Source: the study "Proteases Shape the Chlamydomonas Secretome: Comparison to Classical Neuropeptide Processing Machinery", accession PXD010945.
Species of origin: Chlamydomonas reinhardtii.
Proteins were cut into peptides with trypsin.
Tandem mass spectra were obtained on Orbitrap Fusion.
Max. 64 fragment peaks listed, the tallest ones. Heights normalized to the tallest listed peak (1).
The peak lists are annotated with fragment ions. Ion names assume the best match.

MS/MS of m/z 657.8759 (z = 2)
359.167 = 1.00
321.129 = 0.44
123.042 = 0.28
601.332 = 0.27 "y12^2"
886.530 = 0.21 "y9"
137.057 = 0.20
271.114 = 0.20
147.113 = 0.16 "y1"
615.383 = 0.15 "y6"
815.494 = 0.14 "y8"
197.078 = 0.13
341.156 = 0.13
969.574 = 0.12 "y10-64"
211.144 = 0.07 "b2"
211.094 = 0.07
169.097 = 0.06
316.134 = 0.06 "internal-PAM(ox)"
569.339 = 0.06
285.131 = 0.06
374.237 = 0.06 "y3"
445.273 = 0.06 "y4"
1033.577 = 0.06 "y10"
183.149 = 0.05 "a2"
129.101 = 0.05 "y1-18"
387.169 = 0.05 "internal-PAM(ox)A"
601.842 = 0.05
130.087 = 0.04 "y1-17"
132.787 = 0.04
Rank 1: LPAM(ox)ASIAVANIK (prob. 99%)
PTMs: oxidation on M4; Chemical formula: C58H103N15O17S; Calculated mass: 1313.7377 Da; Mass error: -0.4 ppm; Explained intensity: 37%; Bond coverage: 9 of 12; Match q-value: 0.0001; Protein match: VWFA domain-containing protein (CHLRE_09g401900v5, A0A2K3DCR6); Neutral mass: 1313.737 Da